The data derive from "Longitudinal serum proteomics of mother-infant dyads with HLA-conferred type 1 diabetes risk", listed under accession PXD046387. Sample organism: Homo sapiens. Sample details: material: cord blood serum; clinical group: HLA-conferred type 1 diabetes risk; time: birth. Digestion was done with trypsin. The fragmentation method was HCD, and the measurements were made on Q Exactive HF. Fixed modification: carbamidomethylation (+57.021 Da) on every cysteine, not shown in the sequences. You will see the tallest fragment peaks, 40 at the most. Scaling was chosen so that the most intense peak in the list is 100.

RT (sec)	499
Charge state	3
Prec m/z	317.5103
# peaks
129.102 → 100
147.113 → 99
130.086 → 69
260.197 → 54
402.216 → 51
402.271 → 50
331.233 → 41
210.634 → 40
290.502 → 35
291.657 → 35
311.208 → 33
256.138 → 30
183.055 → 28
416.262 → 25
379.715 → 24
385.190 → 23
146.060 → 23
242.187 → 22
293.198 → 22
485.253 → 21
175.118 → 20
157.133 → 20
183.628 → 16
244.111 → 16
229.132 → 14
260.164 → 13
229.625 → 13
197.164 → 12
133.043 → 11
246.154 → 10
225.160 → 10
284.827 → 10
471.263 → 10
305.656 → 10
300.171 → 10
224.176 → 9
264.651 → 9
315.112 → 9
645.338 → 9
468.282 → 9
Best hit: KLCM(+15.99)AALK - 99%
PTMs: oxidation on M4
Error: +0.2 ppm
Share of listed intensity explained: 53%
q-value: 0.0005
Explained peaks: 129.102 y1-H2O | 130.086 y1-NH3 | 133.043 immonium C(cam) | 147.113 y1 | 224.176 b2-H2O | 225.160 b2-NH3 | 242.187 b2 | 260.197 y2 | 331.233 y3 | 385.190 b3-NH3 | 402.216 b3 | 402.271 y4 | 485.253 b4-CH4SO | 645.338 y6-CH4SO